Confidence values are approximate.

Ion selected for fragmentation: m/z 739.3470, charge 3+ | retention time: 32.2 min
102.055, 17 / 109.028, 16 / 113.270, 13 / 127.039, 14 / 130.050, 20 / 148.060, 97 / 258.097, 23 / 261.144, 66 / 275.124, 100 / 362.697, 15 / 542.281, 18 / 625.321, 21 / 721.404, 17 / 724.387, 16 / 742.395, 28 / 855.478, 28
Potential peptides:
#1 HHPAVTVIGGPSGDDGGNSAEIE, 0.90
Chemical formula: C92H142N28O36; Theoretical neutral mass: 2215.0142 Da; Precursor error: +2.3 ppm; Cleavages seen: 6 of 22; Precursor neutral mass: 2215.019 Da; Termini: one end was not made by the enzyme
Matched peaks:
- 275.124: b(2)
- 148.060: y(1)
- 261.144: y(2)
- 742.395: b(7)
- 855.478: b(8)
- 625.321: b(6)-H2O
- 130.050: y(1)-H2O
- 542.281: b(5)
- 102.055: imm. E
- 724.387: b(7)-H2O
- 362.697: b(7)-H2O++

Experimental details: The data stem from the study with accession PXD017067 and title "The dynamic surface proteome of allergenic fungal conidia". Peptides were produced with trypsin as the protease. Run on Q Exactive.